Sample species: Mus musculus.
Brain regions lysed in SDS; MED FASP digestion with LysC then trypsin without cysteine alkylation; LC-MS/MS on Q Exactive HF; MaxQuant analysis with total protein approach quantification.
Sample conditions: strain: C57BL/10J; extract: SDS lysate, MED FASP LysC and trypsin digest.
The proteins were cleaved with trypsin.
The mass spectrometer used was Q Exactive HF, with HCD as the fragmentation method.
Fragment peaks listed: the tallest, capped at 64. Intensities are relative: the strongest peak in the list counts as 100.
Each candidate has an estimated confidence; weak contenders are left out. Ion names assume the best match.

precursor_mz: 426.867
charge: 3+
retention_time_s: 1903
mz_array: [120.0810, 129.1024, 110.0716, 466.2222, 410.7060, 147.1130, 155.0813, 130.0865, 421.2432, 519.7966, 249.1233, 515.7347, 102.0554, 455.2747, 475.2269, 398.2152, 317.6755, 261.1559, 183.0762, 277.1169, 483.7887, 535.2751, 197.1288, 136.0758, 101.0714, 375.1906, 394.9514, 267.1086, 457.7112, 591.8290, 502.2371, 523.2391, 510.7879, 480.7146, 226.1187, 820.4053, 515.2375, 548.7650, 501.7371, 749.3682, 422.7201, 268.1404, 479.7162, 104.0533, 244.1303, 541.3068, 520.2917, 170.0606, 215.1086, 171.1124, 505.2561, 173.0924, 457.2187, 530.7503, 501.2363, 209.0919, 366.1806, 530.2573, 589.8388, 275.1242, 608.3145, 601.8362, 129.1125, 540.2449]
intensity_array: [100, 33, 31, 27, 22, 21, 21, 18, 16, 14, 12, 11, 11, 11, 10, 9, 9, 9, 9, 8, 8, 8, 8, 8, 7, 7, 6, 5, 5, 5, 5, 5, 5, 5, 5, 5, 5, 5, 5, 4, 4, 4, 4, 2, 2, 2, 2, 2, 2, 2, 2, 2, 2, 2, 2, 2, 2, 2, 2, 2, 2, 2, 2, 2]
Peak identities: 147.1130 is y1 +K, 261.1559 is y2 +N, 398.2152 is y3 +H, 535.2751 is y4 +H, 268.1404 is y4(2+), 317.6755 is y5(2+) +V, 749.3682 is y6 +D, 375.1906 is y6(2+), 820.4053 is y7 +A, 410.7060 is y7(2+), 475.2269 is y8(2+) +E, 548.7650 is y9(2+) +F, 183.0762 is b2 +[Gln->pyro-Glu]-QA, 129.1024 is y1-H2O, 130.0865 is y1-NH3, 244.1303 is y2-NH3, 366.1806 is y6-H2O(2+), 466.2222 is y8-H2O(2+), 540.2449 is y9-NH3(2+), 155.0813 is a2, 249.1233 is internal FE-CO, 275.1242 is internal HH, 277.1169 is internal FE, 101.0714 is immonium Q, 102.0554 is immonium E, 110.0716 is immonium H, 120.0810 is immonium F
Proposed sequence: [Gln->pyro-Glu]-QAFEADVHHNK
ID confidence: very high
Molecular formula: C56H79N17O18; Intensity explained: 70%; Protein: MAGUK p55 subfamily member 3 (Mpp3, O88910); Protein's organism: Mus musculus